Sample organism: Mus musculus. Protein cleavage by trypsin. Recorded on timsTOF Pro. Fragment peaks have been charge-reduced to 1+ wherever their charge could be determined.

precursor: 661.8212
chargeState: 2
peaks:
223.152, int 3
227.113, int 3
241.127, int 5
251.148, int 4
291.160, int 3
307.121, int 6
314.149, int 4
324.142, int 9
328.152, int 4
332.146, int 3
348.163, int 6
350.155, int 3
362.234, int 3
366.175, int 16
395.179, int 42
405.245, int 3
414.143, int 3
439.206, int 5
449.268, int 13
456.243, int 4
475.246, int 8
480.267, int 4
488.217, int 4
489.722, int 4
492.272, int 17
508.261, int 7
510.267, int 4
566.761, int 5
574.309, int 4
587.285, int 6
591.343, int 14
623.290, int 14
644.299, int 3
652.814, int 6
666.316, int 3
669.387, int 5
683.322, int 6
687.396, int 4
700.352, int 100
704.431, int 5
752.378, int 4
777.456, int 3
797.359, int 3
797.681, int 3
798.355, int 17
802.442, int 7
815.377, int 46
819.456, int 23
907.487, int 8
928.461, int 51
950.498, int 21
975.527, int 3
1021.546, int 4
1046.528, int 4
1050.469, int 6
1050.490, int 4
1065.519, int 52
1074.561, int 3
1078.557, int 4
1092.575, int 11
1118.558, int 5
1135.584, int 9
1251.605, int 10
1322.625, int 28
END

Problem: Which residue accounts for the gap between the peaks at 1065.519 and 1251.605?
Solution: The two peaks differ by 186.086; this matches tryptophan (W), residue mass 186.079.

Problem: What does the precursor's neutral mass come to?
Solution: Mass (neutral) 1321.628 Da, computed as (m/z − 1.00728) × 2.

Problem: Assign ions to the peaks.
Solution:
ion	m/z
internal-HI	251.148
internal-WH	324.142
internal-HID	366.175
b3+	395.179
y4-NH3+	439.206
a4+	480.267
b4+	508.261
b5+	623.290
prec-H2O++	652.814
y6-NH3+	683.322
y6+	700.352
y7-H2O+	797.359
y7-NH3+	798.355
y7+	815.377
y8+	928.461
y9+	1065.519
y10+	1251.605
prec+	1322.625

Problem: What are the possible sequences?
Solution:
1. AWHIDPFGHSR (confidence 99%)

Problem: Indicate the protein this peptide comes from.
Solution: Lysosomal alpha-mannosidase (Man2b1, O09159), residues 192 to 202.

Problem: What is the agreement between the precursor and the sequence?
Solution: The expected m/z is 661.8231, making the error -2.8 ppm.